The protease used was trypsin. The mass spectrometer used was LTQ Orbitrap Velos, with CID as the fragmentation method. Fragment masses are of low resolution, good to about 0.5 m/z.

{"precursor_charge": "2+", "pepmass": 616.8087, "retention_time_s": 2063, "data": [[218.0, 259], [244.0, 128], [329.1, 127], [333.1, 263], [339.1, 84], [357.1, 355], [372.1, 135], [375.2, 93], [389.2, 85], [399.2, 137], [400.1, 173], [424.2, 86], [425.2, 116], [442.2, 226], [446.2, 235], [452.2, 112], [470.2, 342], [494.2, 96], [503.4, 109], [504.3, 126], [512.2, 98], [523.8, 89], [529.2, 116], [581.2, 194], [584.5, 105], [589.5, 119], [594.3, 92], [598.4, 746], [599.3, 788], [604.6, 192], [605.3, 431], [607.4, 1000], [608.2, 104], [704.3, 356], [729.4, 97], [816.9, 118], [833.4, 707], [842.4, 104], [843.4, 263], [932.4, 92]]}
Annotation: y3 375.2, y4 504.3, y5 605.3, y6 704.3, y7 833.4, y8 932.4, y9++ 523.8, b4 400.1, b5 529.2, b7 729.4, b5-NH3 512.2, a4 372.1, prec-H2O++ 607.4
Top hit: GENVEVTESIR
Match confidence: 99%
Close rivals: none
Formula: C50H85N15O21
Calculated mass: 1231.6044 Da
Bond coverage: 7 of 10
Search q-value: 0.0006
Observed mass: 1231.603 Da
Residues whose order the peaks leave open: G1-E2, S9-R11